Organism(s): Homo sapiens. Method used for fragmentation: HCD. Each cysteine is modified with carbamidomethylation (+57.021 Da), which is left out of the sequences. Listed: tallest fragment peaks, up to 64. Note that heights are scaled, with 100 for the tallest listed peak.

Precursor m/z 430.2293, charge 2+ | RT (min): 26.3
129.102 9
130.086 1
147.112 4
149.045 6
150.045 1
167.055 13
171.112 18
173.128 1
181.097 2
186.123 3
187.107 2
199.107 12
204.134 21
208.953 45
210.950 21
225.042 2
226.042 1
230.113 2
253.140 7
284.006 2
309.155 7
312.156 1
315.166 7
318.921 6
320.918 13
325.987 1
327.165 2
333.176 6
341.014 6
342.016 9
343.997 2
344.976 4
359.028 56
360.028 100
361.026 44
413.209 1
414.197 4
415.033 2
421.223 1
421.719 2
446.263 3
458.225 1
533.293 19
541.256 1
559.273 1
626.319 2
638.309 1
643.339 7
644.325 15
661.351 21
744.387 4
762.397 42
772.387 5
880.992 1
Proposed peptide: PTQSLEGK (0.99)
PTMs: none | Molecular formula: C36H62N10O14 | Theoretical neutral mass: 858.4447 Da | Error: -0.8 ppm | Bond coverage: 7 of 7 | Observed mass: 858.444 Da
Ion assignments: y7 = 762.397; y6 = 661.351; y2 = 204.134; y5 = 533.293; a2 = 171.112; y6-NH3 = 644.325; b2 = 199.107; y1-H2O = 129.102; y3-H2O = 315.166; b3-H2O = 309.155; y6-H2O = 643.339; y3 = 333.176; y1 = 147.112; b4 = 414.197; y7-H2O = 744.387; y2-H2O = 186.123; y4 = 446.263; b3 = 327.165; p-NH3²⁺ = 421.719; b2-H2O = 181.097; y2-NH3 = 187.107; y1-NH3 = 130.086; QSLE internal = 458.225; p-H2O²⁺ = 421.223; b6-H2O = 638.309